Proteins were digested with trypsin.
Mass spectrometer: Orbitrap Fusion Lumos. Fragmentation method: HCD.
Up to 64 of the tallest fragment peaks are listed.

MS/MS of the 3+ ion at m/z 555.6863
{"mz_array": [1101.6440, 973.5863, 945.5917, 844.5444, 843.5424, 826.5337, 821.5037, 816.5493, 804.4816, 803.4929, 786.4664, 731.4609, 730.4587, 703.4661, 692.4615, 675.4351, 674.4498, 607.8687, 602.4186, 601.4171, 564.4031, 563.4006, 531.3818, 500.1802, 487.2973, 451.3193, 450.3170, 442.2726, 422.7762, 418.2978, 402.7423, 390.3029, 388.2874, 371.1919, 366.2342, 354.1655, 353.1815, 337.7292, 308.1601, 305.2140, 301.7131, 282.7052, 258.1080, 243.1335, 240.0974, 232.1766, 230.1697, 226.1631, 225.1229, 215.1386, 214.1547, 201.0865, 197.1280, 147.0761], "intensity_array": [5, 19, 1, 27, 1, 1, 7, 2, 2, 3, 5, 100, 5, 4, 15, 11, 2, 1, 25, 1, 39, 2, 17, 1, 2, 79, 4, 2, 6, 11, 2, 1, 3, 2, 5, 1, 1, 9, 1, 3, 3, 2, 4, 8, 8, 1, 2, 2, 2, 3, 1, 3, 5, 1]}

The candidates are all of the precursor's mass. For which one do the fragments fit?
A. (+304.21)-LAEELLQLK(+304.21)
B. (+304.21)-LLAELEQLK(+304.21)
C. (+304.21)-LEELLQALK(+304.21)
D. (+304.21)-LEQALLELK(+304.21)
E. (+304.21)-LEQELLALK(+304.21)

Best fit: B
Ion types: b and y; matched: 8 for A, 13 for B, 6 for C, 6 for D and 6 for E.

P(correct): 99%
Assignments: [(201.0865, "internal-AE"), (215.1386, "internal-EL-28"), (225.1229, "internal-EL-18"), (226.1631, "y1^2"), (240.0974, "internal-EQ-18"), (243.1335, "internal-EL"), (258.1080, "internal-EQ"), (282.7052, "y2^2"), (305.2140, "tag ion"), (353.1815, "internal-LEQ-18"), (371.1919, "internal-LEQ"), (390.3029, "a1"), (402.7423, "y4-17^2"), (418.2978, "b1"), (451.3193, "y1"), (531.3818, "b2"), (564.4031, "y2"), (602.4186, "b3"), (674.4498, "y3-18"), (675.4351, "y3-17"), (692.4615, "y3"), (703.4661, "a4"), (731.4609, "b4"), (803.4929, "y4-18"), (804.4816, "y4-17"), (816.5493, "a5"), (821.5037, "y4"), (826.5337, "b5-18"), (844.5444, "b5"), (945.5917, "a6"), (973.5863, "b6"), (1101.6440, "b7")]